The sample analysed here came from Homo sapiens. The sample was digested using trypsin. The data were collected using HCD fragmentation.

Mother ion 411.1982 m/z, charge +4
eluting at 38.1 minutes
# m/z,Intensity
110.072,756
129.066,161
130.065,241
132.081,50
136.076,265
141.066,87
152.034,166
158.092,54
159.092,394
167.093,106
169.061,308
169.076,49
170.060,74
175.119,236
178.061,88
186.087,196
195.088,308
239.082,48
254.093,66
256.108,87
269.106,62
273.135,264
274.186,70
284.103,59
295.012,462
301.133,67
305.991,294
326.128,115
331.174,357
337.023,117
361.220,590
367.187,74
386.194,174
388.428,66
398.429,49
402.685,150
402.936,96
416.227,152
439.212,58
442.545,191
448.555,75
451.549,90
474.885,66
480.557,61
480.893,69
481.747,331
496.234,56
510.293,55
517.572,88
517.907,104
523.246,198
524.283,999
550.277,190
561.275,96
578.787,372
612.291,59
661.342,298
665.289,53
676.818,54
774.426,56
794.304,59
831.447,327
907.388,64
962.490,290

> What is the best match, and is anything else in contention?
GQNWGHMGLHYSVR
Estimated confidence: 0.99

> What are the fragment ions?
110.072 -> H immonium | 136.076 -> Y immonium | 158.092 -> a2 | 159.092 -> W immonium | 167.093 -> int(GH-CO) | 169.061 -> b2-NH3 | 175.119 -> y1 | 186.087 -> b2 | 195.088 -> int(GH) | 269.106 -> int(HM) | 274.186 -> y2 | 326.128 -> int(GHM) | 331.174 -> y5(2+) | 361.220 -> y3 | 367.187 -> y9(3+) | 386.194 -> y10(3+) | 416.227 -> y7(2+) | 439.212 -> int(HMGL) | 481.747 -> y8(2+) | 524.283 -> y4 | 550.277 -> y9(2+) | 578.787 -> y10(2+) | 661.342 -> y5 | 774.426 -> y6 | 794.304 -> b7-NH3 | 831.447 -> y7 | 962.490 -> y8

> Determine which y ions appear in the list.
y1, y2, y3, y4, y5, y6, y7, y8, y9 and y10.

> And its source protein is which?
XK-related protein 2 (XKRX, Q6PP77), residues 343 to 356.